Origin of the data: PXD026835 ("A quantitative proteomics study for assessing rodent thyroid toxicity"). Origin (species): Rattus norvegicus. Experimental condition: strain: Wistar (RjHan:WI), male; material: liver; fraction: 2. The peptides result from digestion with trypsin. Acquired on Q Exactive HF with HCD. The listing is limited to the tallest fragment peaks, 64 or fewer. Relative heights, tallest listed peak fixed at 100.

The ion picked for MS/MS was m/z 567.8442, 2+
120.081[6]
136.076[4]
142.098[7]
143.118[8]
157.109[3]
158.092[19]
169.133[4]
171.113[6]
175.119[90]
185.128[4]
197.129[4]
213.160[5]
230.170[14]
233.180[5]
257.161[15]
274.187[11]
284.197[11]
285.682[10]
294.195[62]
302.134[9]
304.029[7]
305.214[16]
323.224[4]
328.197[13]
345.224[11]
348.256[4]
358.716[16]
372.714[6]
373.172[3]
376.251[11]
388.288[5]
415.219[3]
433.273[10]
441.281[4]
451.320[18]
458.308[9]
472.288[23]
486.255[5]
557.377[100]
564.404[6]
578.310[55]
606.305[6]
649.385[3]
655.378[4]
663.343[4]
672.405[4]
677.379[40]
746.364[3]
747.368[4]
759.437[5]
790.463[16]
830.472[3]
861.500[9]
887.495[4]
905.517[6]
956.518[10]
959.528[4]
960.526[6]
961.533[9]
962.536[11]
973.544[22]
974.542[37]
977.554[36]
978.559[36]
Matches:
#1 [+304.2071]-ASDVLAVR (99%)
Modified residues: a TMTpro tag on the N-terminus
Elemental formula: C43[13C]7H88N12[15N]2O15
Precursor mass error: +0.8 ppm
Share of listed intensity explained: 54%
Bonds covered: 7 of 7
Species: Rattus norvegicus
Order not shown by the fragments: none
Explained peaks:
120.081[6] ?
136.076[4] ?
142.098[7] ?
143.118[8] int(AV-28)
157.109[3] y1-18
158.092[19] y1-17
169.133[4] ?
171.113[6] int(AV)
175.119[90] y1
185.128[4] int(LA)
197.129[4] ?
213.160[5] int(VL)
230.170[14] ?
233.180[5] ?
257.161[15] y2-17
274.187[11] y2
284.197[11] int(VLA)
285.682[10] ?
294.195[62] ?
302.134[9] int(SDV)
304.029[7] ?
305.214[16] cleaved tag
323.224[4] ?
328.197[13] y3-17
345.224[11] y3
348.256[4] a1
358.716[16] ?
372.714[6] ?
373.172[3] ?
376.251[11] b1
388.288[5] ?
415.219[3] int(SDVL)
433.273[10] ?
441.281[4] y4-17
451.320[18] ?
458.308[9] y4
472.288[23] ?
486.255[5] ?
557.377[100] y5
564.404[6] ?
578.310[55] b3
606.305[6] ?
649.385[3] a4
655.378[4] y6-17
663.343[4] ?
672.405[4] y6
677.379[40] b4
746.364[3] ?
747.368[4] ?
759.437[5] y7
790.463[16] b5
830.472[3] ?
861.500[9] b6
887.495[4] ?
905.517[6] ?
956.518[10] ?
959.528[4] ?
960.526[6] ?
961.533[9] ?
962.536[11] ?
973.544[22] ?
974.542[37] ?
977.554[36] ?
978.559[36] ?